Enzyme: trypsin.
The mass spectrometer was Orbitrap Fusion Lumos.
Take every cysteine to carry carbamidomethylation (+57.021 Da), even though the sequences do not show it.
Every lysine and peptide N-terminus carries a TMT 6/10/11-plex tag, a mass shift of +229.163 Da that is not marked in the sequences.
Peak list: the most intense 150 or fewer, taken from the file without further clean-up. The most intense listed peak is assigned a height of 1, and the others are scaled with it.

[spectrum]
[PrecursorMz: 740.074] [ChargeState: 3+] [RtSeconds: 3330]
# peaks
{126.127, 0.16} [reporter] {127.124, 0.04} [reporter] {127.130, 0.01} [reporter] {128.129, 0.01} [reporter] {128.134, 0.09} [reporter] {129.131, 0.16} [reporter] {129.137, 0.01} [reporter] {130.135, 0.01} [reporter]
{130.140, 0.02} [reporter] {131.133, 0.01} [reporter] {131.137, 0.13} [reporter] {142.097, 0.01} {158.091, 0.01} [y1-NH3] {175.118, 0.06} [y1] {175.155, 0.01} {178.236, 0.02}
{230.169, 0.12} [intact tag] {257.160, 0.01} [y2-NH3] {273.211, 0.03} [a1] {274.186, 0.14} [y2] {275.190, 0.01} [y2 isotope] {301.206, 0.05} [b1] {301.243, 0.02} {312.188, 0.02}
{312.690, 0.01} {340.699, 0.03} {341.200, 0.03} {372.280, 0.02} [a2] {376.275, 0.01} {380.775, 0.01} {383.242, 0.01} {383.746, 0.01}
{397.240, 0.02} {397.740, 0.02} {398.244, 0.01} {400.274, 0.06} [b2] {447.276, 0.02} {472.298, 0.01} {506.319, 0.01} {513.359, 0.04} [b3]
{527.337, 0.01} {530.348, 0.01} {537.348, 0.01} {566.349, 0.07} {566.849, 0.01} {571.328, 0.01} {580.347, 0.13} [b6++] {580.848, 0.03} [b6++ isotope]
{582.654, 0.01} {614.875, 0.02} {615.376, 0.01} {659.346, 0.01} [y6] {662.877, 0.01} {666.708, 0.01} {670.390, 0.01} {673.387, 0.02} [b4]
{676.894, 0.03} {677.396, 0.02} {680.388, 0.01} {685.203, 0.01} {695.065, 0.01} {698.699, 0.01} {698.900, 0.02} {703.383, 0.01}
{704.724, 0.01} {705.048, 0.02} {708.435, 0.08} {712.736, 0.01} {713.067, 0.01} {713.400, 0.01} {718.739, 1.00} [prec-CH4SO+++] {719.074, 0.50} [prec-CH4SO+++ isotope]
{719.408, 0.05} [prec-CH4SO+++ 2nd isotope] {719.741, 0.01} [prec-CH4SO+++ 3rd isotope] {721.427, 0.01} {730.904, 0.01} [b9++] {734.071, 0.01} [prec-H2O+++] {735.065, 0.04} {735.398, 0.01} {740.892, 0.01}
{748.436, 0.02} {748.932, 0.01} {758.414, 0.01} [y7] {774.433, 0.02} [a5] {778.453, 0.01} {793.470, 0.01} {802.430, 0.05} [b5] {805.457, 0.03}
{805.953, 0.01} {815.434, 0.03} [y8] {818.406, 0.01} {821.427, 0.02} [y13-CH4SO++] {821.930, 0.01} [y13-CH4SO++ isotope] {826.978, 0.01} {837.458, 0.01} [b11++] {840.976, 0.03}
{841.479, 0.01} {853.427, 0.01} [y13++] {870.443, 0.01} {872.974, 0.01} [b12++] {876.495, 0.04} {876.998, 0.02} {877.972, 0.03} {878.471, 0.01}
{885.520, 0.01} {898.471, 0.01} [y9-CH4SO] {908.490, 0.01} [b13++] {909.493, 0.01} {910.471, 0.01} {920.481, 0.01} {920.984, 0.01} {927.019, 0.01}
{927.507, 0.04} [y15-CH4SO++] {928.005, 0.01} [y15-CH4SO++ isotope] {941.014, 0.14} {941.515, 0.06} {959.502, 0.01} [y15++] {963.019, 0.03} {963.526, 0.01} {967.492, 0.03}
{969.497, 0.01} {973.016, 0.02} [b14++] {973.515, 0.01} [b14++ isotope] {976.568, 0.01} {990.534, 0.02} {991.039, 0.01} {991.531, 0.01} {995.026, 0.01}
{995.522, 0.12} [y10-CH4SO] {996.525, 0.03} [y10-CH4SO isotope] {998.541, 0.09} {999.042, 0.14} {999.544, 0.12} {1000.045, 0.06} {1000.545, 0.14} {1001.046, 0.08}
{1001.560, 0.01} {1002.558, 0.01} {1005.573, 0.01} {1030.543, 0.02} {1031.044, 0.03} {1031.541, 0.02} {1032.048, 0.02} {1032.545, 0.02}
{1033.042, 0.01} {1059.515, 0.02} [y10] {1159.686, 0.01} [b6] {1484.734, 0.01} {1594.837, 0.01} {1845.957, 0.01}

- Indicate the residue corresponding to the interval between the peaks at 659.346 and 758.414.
  The spacing of 99.068 matches valine (V), whose residue mass is 99.068.

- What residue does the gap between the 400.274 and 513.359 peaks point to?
  The difference is 113.085, which corresponds to leucine or isoleucine (L/I), residue mass 113.084.

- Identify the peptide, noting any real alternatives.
  AVLCEKPM(ox)GVNAAEVR (prob. 0.99)